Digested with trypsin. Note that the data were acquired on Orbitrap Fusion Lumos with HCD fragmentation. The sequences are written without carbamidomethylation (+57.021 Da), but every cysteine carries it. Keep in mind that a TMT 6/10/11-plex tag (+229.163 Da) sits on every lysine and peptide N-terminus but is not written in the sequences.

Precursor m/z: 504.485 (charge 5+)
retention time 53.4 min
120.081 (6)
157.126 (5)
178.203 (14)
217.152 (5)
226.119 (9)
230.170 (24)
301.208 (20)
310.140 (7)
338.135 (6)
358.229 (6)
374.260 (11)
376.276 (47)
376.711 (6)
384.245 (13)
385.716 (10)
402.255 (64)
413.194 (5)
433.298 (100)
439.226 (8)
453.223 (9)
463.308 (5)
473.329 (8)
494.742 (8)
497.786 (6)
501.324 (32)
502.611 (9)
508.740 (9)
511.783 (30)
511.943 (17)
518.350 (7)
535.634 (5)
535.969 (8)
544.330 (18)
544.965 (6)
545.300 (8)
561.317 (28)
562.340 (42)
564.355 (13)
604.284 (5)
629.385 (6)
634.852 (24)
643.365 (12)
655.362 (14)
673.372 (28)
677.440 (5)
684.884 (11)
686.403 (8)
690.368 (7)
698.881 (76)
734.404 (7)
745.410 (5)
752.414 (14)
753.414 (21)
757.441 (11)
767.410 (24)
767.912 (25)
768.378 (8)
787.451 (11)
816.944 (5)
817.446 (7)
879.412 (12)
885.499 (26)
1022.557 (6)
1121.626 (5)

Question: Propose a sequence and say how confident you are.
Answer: ATVQGAQHVFQHVVPQEGK, 99%

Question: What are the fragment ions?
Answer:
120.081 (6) F immonium
157.126 (5) ?
178.203 (14) ?
217.152 (5) y2++
226.119 (9) internal-PQ
230.170 (24) tag ion
301.208 (20) b1
310.140 (7) ?
338.135 (6) ?
358.229 (6) ?
374.260 (11) a2
376.276 (47) y1
376.711 (6) ?
384.245 (13) b2-H2O
385.716 (10) y5-NH3++
402.255 (64) b2
413.194 (5) internal-FQH
433.298 (100) y2
439.226 (8) ?
453.223 (9) ?
463.308 (5) ?
473.329 (8) a3
494.742 (8) ?
497.786 (6) ?
501.324 (32) b3
502.611 (9) ?
508.740 (9) ?
511.783 (30) b8++
511.943 (17) b12+++
518.350 (7) ?
535.634 (5) ?
535.969 (8) ?
544.330 (18) y3-H2O
544.965 (6) b13+++
545.300 (8) y12+++
561.317 (28) b9++
562.340 (42) y3
564.355 (13) ?
604.284 (5) ?
629.385 (6) b4
634.852 (24) b10++
643.365 (12) ?
655.362 (14) ?
673.372 (28) ?
677.440 (5) ?
684.884 (11) ?
686.403 (8) b5
690.368 (7) b11-NH3++
698.881 (76) b11++
734.404 (7) ?
745.410 (5) ?
752.414 (14) ?
753.414 (21) ?
757.441 (11) b6
767.410 (24) b12++
767.912 (25) b12++ isotope
768.378 (8) ?
787.451 (11) y5
816.944 (5) b13++
817.446 (7) b13++ isotope
879.412 (12) ?
885.499 (26) b7
1022.557 (6) b8
1121.626 (5) b9

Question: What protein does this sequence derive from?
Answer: Bleomycin hydrolase (Blmh, Q8R016), residues 44 to 62.

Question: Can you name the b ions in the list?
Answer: b1, b2, b3, b4, b5, b6, b7, b8, b9, b10, b11, b12 and b13.